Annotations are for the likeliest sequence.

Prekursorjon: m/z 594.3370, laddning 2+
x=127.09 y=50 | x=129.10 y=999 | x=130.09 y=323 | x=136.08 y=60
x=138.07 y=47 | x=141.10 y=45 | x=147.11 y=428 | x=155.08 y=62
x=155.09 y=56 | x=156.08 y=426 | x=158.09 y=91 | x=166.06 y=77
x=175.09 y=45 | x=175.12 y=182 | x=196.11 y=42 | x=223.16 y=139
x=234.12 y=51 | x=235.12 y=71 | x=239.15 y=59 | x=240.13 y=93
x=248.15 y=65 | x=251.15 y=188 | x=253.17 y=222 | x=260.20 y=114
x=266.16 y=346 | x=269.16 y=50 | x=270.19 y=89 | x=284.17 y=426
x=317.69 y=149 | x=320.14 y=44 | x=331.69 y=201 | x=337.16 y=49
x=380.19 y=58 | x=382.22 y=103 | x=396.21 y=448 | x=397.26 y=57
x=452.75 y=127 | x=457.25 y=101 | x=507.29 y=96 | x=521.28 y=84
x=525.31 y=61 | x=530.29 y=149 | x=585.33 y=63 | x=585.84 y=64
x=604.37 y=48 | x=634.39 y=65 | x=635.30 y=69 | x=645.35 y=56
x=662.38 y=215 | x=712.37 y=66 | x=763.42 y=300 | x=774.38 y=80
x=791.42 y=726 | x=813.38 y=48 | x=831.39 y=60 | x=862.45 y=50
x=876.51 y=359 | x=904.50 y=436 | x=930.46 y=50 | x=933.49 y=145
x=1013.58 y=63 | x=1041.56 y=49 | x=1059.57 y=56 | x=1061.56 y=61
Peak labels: 147.11 y1, 284.17 y2, 397.26 y3, 270.19 b2, 525.31 b5, 662.38 b6, 331.69 b6(2+), 791.42 b7, 396.21 b7(2+), 904.50 b8, 452.75 b8(2+), 1041.56 b9, 521.28 b9(2+), 129.10 y1-H2O, 130.09 y1-NH3, 266.16 y2-H2O, 253.17 b2-NH3, 645.35 b6-NH3, 763.42 a7, 876.51 a8, 585.33 precursor-H2O(2+), 127.09 internal-GP-CO, 155.08 internal-GP, 223.16 internal-LH-CO, 251.15 internal-LH, 380.19 internal-HEL
Proposed peptides:
  IRGPTHELHK [99%]
Molecular formula: C52H86N18O14
Calculated monoisotopic mass: 1186.6571 Da
Error: +2.0 ppm
Explained intensity: 67%
Backbone bonds with an ion: 6 of 9
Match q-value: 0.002
Observed mass: 1186.659 Da
Residues the ladder does not order: I1-R2, G3-T5
Further peaks fit a co-eluting peptide: KQAEESGTVLK, 2+, precursor 595.33. Ions: 260.20 y2, 604.37 y6, 831.39 b8, 862.45 y8, 930.46 b9, 933.49 y9

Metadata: Enzyme: trypsin. Recorded with HCD fragmentation (instrument: Q Exactive).